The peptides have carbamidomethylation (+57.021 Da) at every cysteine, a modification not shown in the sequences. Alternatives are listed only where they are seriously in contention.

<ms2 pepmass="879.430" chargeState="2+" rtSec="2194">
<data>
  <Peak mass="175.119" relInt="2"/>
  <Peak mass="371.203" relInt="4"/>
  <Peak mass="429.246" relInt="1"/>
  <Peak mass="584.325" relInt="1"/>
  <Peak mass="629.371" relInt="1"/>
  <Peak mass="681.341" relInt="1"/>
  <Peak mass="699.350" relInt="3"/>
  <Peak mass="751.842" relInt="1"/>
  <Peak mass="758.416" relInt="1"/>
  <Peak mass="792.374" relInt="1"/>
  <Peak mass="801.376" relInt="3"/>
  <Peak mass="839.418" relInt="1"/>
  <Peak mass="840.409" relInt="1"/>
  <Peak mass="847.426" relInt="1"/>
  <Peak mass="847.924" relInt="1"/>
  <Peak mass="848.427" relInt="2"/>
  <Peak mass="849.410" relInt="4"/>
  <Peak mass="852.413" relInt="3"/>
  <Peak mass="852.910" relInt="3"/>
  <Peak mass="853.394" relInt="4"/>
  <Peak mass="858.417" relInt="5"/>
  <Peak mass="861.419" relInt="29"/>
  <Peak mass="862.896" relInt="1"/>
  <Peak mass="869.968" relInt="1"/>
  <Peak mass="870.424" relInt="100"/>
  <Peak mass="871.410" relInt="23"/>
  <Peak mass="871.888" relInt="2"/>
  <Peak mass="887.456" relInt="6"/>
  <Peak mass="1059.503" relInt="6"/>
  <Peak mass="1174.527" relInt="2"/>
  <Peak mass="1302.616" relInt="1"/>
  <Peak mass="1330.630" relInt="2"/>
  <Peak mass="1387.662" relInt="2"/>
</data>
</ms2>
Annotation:
y1 175.119
y5 629.371
y6 758.416
y7 887.456
y9 1059.503
y10 1174.527
y11 1330.630
y12 1387.662
y13(2+) 751.842
b3 371.203
b5 584.325
b6 699.350
b14(2+) 792.374
b6-H2O 681.341
b8-H2O 853.394
precursor-H2O(2+) 870.424
First choice: VRDGRDGDEELNQVR
Estimated probability: 98%
Mods: none; Chemical formula: C69H116N26O28; Intensity explained: 63%; Bonds covered: 9 of 14

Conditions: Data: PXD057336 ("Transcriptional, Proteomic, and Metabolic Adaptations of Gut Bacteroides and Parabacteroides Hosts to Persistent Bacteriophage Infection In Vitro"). Peptides were produced with trypsin as the protease. Measured on Orbitrap Exploris 480 (HCD).